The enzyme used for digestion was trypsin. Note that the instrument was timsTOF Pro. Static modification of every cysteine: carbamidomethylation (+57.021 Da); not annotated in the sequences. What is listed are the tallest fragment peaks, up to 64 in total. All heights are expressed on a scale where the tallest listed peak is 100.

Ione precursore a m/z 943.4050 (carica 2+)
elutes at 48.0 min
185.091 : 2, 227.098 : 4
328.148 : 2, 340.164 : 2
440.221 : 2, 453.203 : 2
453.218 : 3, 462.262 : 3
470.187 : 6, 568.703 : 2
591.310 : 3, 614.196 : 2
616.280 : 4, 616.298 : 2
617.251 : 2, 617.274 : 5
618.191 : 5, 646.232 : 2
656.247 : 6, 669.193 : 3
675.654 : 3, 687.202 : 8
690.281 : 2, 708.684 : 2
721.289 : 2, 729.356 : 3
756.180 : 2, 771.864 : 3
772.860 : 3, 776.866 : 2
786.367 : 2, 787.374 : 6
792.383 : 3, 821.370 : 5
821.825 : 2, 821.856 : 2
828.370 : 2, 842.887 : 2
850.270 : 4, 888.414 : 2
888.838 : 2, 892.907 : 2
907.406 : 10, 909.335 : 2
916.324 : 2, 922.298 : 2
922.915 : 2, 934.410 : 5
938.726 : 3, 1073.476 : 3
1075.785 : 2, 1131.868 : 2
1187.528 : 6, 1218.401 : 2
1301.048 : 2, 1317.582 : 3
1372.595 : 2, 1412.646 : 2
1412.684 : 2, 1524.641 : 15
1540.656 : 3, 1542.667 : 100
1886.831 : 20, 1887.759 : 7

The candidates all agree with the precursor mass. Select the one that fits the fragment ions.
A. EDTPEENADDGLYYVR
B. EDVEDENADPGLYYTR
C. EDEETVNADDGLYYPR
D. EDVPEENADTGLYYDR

D (EDVPEENADTGLYYDR). b and y ions with a match: 1 for A, 2 for B, 1 for C and 8 for D.

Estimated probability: 99%
Fragment assignments: y3 = 453.203, y4 = 616.280, y5 = 729.356, y6 = 786.367, y9 = 1073.476, y10 = 1187.528, y13 = 1542.667, y14^2+ = 821.370, y13-H2O = 1524.641, precursor-H2O^2+ = 934.410, PEEN internal = 470.187, PEENAD internal = 656.247